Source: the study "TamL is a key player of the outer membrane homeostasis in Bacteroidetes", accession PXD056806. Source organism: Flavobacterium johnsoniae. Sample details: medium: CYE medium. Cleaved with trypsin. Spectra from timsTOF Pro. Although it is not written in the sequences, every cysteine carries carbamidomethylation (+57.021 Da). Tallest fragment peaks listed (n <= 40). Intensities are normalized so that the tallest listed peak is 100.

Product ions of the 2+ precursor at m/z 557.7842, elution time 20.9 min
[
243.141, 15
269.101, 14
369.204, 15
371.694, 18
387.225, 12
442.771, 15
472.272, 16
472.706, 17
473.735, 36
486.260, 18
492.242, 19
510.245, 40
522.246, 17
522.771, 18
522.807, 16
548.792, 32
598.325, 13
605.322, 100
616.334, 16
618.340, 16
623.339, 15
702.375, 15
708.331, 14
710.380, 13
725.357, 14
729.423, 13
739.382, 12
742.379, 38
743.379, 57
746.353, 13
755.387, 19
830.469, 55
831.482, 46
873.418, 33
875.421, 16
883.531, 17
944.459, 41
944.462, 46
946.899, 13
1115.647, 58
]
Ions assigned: 492.242 y4, 605.322 y5 +L, 742.379 y6 +H, 371.694 y6++, 873.418 y7 +M, 944.462 y8 +A, 510.245 b5, 623.339 b6 +L, 725.357 y6-NH3
Possible sequences:
1. AVAMHLSTER (99%)
Mods: none
Molecular formula: C46H79N15O15S
From protein: Transcriptional regulator, AraC family (Fjoh_3893, A5FD07)
Taxon: Flavobacterium johnsoniae
Precursor neutral mass: 1113.554 Da
Order not shown by the fragments: A1-V2, S7-R10